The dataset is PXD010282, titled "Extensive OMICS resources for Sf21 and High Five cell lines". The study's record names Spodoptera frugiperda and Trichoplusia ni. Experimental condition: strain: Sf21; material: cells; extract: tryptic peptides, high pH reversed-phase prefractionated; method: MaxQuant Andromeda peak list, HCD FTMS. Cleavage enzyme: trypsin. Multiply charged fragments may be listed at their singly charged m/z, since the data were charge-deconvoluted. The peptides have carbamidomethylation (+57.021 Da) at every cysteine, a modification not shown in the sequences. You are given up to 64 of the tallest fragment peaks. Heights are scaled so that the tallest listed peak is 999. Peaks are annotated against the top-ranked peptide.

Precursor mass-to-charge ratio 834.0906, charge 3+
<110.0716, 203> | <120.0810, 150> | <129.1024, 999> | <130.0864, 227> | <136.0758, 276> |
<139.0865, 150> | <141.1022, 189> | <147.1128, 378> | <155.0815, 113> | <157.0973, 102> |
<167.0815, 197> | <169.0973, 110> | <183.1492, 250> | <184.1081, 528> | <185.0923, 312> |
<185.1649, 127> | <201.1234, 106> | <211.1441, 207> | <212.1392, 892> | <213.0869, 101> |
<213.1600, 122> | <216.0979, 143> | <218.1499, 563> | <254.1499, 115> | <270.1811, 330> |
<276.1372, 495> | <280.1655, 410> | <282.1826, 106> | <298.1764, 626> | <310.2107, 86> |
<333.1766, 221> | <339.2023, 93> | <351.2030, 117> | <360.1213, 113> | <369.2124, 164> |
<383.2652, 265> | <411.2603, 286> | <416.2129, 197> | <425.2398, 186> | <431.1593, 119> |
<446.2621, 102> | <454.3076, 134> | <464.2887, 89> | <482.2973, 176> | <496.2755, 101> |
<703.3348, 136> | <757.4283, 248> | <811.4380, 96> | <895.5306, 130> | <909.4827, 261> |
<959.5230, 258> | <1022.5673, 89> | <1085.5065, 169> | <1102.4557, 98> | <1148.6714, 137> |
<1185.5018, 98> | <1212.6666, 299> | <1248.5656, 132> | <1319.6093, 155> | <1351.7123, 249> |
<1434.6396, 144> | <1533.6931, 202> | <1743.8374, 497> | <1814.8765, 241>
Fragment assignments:
* 147.11 = y1
* 218.15 = y2
* 333.18 = y3
* 446.26 = y4
* 811.44 = y7
* 1085.51 = y9
* 1248.57 = y10
* 1319.61 = y11
* 1434.64 = y12
* 1533.69 = y13
* 1743.84 = y15
* 1814.88 = y16
* 276.14 = b2
* 757.43 = b7
* 129.10 = y1-H2O
* 130.09 = y1-NH3
* 201.12 = y2-NH3
* 212.14 = b2-CH4SO
* 280.17 = internal PSL-H2O
* 282.18 = internal IAP
* 298.18 = internal PSL
* 310.21 = internal PIV
* 411.26 = internal PSLI
* 425.24 = internal PIVD
* 482.30 = internal PSLIA
* 496.28 = internal PIVDA
* 110.07 = imm. H
* 136.08 = imm. Y
Match: M(ox)KPSLIAPIVDAYCNHDIIDAK, probability 0.99
Modified residues: oxidation on M1; Molecular formula: C110H178N28O34S2; Precursor mass error: -0.1 ppm; Matched intensity: 57%; Precursor neutral mass: 2499.250 Da; Order not shown by the fragments: M1-K2, P3-I6, P8-I9, C14-N15, H16-I18